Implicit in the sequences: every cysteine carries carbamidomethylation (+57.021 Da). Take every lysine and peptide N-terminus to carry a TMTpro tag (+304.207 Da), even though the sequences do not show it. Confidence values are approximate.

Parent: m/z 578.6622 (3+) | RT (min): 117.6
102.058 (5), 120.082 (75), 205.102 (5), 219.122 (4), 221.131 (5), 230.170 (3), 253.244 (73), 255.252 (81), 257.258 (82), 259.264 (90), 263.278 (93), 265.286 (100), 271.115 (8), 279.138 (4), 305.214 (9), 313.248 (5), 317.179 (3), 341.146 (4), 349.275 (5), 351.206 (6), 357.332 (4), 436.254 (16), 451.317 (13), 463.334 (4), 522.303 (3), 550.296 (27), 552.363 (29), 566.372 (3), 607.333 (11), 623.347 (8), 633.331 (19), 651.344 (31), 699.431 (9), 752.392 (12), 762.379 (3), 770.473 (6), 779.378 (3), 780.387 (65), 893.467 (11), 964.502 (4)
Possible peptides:
- MNTELAAFTK 99%
Modified residues: only the fixed ones
Formula: C65[13C]14H130N14[15N]4O22S
Calculated monoisotopic mass: 1732.9679 Da
Intensity explained: 36%
Bonds covered: 9 of 9
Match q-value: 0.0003
Observed mass: 1732.965 Da
Peak labels:
451.32: y1
552.36: y2
699.43: y3
770.47: y4
436.25: b1
550.30: b2
651.34: b3
780.39: b4
893.47: b5
964.50: b6
633.33: b3-H2O
762.38: b4-H2O
522.30: a2
623.35: a3
752.39: a4
120.08: immonium F
305.21: cleaved tag

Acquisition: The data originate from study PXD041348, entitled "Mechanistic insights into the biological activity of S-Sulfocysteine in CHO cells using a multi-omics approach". The analysed material came from Cricetulus griseus. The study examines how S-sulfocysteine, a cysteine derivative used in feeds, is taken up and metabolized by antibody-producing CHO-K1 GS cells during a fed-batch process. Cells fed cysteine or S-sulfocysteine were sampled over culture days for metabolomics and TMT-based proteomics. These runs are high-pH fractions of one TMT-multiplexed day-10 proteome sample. The sample: run type: fraction series; strain: CHO-K1 GS; material: cells; extract: tryptic peptides, high pH reversed-phase fraction; fraction: fraction 3. Enzymatic digestion was performed using trypsin. The mass spectrometer was timsTOF Pro.